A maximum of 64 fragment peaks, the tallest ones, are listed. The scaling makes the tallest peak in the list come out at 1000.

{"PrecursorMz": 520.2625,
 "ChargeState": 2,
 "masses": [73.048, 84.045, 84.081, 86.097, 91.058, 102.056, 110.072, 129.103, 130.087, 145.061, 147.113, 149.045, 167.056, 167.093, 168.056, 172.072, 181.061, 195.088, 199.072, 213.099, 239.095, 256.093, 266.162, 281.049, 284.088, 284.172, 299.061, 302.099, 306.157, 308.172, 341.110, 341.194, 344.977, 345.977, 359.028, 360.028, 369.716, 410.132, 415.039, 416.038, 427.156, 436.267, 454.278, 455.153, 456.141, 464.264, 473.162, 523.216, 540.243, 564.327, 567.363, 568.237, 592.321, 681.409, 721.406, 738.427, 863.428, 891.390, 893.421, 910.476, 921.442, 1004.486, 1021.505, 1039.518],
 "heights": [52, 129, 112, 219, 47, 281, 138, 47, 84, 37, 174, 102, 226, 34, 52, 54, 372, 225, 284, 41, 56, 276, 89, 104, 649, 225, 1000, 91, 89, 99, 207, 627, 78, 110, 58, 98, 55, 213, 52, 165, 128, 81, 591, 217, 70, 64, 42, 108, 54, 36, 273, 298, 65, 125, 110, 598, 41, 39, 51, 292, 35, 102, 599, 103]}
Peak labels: 84.045 imm(E-18); 84.081 imm(K-17); 86.097 imm(L/I); 102.056 a1; 110.072 imm(H); 129.103 y1-18; 130.087 y1-17; 147.113 y1; 167.093 int GH-28; 172.072 int GN; 195.088 int GH; 266.162 y2-18; 284.088 b2-18; 284.172 y2; 302.099 b2; 308.172 int LGH; 341.110 b3-18; 341.194 y3; 369.716 y7(2+); 436.267 y4-18; 454.278 y4; 455.153 b4-18; 456.141 b4-17; 473.162 b4; 567.363 y5; 568.237 b5-18; 681.409 y6; 721.406 y7-17; 738.427 y7; 893.421 b8; 910.476 y8; 1039.518 p
Best match: ED[Carbamidomethyl]GNILGHK, probability 70% or another sequence or form, probability 30%

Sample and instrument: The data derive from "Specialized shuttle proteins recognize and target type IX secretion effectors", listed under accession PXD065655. Taxonomy: Flavobacterium johnsoniae. Sample conditions: strain: CJ1827 (streptomycin-resistant derivative of ATCC 17061); material: cell lysate; medium: Casitone Yeast Extract (CYE); extract: anti-GFP co-immunoprecipitation after DSSO cross-linking. Digestion: trypsin. Acquisition was done on Q Exactive Plus. Fragments with a clear isotope pattern were recalculated as singly charged ions.